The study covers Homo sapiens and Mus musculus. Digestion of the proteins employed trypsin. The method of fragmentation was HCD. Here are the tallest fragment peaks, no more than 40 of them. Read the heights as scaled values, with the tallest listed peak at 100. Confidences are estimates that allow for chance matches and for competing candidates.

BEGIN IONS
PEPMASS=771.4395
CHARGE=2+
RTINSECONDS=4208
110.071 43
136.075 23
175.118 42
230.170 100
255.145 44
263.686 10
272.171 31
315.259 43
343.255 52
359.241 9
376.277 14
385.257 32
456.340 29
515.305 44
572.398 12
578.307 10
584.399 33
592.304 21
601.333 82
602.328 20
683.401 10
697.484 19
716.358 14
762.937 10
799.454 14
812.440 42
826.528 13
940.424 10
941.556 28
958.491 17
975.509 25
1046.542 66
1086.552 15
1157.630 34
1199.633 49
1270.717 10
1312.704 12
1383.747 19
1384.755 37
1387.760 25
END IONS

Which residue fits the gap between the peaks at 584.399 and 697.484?
For a gap of 113.085, the match is leucine or isoleucine (L/I), with residue mass 113.084.

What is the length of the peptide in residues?
The peptide is 11 residues long.

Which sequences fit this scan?
[TMT6plex]-ILQIEDSEIPR
ID confidence: confident

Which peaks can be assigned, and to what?
* 230.170 = intact tag
* 601.333 = y5
* 343.255 = b1
* 1199.633 = y10
* 255.145 = y2-NH3
* 315.259 = a1
* 175.118 = y1
* 1157.630 = b8
* 584.399 = b3
* 385.257 = y3
* 272.171 = y2
* 456.340 = b2
* 941.556 = b6
* 697.484 = b4
* 958.491 = y8
* 1086.552 = y9
* 716.358 = y6
* 826.528 = b5
* 1270.717 = b9
* 762.937 = precursor-NH3++

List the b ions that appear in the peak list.
b1, b2, b3, b4, b5, b6, b8 and b9.

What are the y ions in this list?
y1, y2, y3, y5, y6, y8, y9 and y10.